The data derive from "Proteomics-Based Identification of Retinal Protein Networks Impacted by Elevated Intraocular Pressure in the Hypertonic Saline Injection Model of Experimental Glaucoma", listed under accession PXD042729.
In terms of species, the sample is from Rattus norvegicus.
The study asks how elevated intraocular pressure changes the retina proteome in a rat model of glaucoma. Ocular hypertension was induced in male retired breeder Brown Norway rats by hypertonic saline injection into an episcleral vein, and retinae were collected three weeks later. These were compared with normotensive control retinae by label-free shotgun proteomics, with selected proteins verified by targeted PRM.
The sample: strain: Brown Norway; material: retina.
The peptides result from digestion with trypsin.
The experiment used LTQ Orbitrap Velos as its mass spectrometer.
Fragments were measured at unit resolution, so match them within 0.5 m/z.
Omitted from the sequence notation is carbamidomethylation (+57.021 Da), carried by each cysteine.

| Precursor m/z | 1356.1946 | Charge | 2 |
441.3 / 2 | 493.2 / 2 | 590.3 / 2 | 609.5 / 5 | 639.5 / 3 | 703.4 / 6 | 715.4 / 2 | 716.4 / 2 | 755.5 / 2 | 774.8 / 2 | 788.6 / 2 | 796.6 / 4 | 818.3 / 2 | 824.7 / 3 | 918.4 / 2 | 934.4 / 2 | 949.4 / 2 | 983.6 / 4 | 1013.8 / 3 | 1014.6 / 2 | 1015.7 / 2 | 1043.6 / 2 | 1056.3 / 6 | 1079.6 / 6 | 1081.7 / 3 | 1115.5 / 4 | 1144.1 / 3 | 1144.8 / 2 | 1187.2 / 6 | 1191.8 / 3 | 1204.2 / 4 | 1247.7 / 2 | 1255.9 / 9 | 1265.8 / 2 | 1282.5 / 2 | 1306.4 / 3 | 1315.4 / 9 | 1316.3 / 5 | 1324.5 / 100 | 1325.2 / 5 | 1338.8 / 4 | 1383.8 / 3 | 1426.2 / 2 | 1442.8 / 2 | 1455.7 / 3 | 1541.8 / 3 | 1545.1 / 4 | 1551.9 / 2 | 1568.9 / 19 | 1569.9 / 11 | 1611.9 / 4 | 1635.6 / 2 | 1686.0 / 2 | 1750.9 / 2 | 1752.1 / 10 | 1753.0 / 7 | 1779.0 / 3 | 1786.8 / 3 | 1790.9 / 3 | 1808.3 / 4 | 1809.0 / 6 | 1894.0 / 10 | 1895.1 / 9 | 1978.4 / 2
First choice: LLIEMEQRLEQGQPIDDLM[Oxidation]PAQK
Estimated confidence: 90%
Lower-ranked matches: none
Precursor error: +2.8 ppm
Taxon: Rattus norvegicus
Neutral mass: 2710.375 Da
Peak identities: y5 (590.3), y6 (703.4), y7 (818.3), b8 (1013.8), b8 M+1 (1014.6), b10 (1255.9), b11 (1383.8), b13 (1568.9), b13 M+1 (1569.9), b15 (1779.0), b16 (1894.0), b16 M+1 (1895.1)